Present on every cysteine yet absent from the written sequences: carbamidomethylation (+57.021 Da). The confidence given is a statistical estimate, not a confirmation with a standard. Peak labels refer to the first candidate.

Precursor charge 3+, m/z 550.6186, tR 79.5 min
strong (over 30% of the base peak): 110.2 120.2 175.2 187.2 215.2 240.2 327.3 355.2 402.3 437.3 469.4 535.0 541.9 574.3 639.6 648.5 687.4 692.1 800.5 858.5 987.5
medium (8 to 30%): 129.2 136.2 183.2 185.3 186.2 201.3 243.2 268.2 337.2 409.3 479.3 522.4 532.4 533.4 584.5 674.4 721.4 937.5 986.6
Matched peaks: no assignments
ID: unidentified
Neutral mass: 1648.834 Da

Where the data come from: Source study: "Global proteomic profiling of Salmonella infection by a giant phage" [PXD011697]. Sampled organism(s): Salmonella phage SPN3US. Recorded for this sample: material: cells; medium: M9CA medium with glucose. Protein digestion was performed with trypsin. Instrument = Orbitrap Fusion Lumos. Fragment m/z values are accurate only to about 0.5.